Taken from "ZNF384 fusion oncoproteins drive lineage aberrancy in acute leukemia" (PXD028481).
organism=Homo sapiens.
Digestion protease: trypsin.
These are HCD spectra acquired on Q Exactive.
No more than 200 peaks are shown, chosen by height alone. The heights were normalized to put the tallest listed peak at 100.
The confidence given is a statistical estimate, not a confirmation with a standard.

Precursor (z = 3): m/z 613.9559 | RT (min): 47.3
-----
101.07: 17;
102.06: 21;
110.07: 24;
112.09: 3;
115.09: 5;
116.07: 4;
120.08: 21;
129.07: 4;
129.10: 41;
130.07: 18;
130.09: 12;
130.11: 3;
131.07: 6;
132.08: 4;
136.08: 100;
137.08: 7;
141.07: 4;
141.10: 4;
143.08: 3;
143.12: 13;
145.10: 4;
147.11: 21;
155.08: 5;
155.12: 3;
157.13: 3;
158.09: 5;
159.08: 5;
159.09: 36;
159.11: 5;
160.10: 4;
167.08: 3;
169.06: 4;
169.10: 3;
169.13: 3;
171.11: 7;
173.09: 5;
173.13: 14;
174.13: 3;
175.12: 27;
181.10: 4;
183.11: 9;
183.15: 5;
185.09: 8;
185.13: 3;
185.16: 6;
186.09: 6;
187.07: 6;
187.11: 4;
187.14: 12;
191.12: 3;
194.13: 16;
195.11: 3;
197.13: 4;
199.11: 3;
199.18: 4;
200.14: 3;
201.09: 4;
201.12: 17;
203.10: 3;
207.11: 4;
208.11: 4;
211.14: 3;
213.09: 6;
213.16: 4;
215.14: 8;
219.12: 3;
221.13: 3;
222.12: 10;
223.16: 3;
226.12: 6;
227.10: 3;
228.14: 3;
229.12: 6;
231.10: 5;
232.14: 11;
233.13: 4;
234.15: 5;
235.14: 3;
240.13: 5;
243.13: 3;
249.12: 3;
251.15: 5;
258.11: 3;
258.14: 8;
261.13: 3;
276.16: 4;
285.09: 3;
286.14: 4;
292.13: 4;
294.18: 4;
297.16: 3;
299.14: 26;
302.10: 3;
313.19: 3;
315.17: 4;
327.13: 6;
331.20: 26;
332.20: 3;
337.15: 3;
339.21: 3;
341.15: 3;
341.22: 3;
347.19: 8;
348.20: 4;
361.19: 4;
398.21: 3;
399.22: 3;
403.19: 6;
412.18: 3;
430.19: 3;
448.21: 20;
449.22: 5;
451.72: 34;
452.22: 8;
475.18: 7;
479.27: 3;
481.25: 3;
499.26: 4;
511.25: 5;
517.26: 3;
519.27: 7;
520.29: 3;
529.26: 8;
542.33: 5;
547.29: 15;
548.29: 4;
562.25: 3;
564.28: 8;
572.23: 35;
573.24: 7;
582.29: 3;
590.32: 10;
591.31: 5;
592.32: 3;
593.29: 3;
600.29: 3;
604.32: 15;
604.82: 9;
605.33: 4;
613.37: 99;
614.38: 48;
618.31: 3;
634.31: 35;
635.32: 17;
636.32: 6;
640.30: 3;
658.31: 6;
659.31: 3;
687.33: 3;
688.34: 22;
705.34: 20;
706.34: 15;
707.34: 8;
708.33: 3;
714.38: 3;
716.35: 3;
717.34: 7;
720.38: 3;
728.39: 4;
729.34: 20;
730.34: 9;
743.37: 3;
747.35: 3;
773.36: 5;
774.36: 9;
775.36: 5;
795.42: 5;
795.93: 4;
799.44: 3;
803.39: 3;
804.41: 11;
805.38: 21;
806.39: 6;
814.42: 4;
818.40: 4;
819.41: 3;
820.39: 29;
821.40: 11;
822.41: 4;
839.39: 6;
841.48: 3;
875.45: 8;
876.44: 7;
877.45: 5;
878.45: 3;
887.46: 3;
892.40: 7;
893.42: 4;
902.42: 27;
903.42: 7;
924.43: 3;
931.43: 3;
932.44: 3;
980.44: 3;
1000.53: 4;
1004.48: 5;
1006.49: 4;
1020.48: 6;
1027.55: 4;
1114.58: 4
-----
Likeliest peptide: DGEKVEAYQWSVSEGR
Confidence in the match: 99%
Modified residues: none | Theoretical neutral mass: 1838.8435 Da | Precursor mass error: +1.3 ppm | Backbone bonds with an ion: 13 of 15 | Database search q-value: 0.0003 | Protein's organism: Homo sapiens
Matched peaks: 175.12 [y1 +R], 232.14 [y2 +G], 361.19 [y3 +E], 181.10 [y3++], 448.21 [y4 +S], 547.29 [y5 +V], 634.31 [y6 +S], 820.39 [y7 +W], 302.10 [b3 +DGE], 430.19 [b4 +K], 529.26 [b5 +V], 658.31 [b6 +E], 729.34 [b7 +A], 892.40 [b8 +Y], 1020.48 [b9 +Q], 158.09 [y1-NH3], 931.43 [y8-NH3], 412.18 [b4-H2O], 511.25 [b5-H2O], 640.30 [b6-H2O], 297.16 [int GEK-H2O], 315.17 [int GEK], 101.07 [imm(Q)], 102.06 [imm(E)], 112.09 [imm(R-NH3)], 136.08 [imm(Y)], 159.09 [imm(W)], 137.08 [imm(Y) isotope], 160.10 [imm(W) isotope], 548.29 [y5 isotope], 635.32 [y6 isotope], 636.32 [y6 2nd isotope], 659.31 [b6 isotope], 730.34 [b7 isotope], 821.40 [y7 isotope], 822.41 [y7 2nd isotope], 932.44 [y8-NH3 isotope]
Apparently also in the isolation window: TLKGETTTEAVDAATAEK (3+, m/z 612.65): 147.11 [y1], 215.14 [b2], 276.16 [y2], 347.19 [y3], 519.27 [y5], 590.32 [y6], 705.34 [y7], 804.41 [y8], 875.45 [y9], 1004.48 [y10]